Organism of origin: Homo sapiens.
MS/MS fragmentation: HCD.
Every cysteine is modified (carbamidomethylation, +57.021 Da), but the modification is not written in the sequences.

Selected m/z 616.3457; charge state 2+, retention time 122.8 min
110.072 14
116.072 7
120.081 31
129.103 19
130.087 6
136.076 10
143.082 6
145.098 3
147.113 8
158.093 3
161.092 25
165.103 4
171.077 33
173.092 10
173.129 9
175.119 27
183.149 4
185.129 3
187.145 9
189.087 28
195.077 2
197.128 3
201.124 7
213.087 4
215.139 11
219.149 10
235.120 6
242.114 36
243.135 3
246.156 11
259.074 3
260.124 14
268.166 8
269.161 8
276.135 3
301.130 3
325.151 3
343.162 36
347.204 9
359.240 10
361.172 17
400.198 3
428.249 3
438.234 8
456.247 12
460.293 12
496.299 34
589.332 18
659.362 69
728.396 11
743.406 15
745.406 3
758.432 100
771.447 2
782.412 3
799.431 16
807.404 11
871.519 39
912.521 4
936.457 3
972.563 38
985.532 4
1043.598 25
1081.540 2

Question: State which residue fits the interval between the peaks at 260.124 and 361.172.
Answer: The peaks are 101.048 apart, matching threonine (T) with residue mass 101.048.

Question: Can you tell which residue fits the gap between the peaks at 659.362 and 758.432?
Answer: The gap amounts to 99.070; the matching residue is valine (V) at residue mass 99.068.

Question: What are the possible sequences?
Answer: TSATIVYHLAR (high)

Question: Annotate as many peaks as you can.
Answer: 758.432 is y6+; 659.362 is y5+; 871.519 is y7+; 972.563 is y8+; 242.114 is b3-H2O+; 343.162 is b4-H2O+; 496.299 is y4+; 171.077 is b2-H2O+; 189.087 is b2+; 175.119 is y1+; 1043.598 is y9+; 161.092 is a2+; 361.172 is b4+; 110.072 is Imm-H; 260.124 is b3+; 456.247 is b5-H2O+; 215.139 is TI internal; 246.156 is y2+; 173.092 is AT internal; 359.240 is y3+; 136.076 is Imm-Y; 187.145 is TI-CO internal; 400.198 is VYH internal; 158.093 is y1-NH3+; 185.129 is LA internal; 145.098 is AT-CO internal; 301.130 is YH internal; 197.128 is TI-H2O internal

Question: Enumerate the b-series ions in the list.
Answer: b2, b3 and b4.

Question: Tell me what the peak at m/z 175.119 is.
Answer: m/z 175.119 is labelled y1+, which refers to the last residue (R), charge 1+.

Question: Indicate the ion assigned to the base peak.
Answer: That peak, m/z 758.432, is y6+: the last 6 residues (VYHLAR), charge 1+.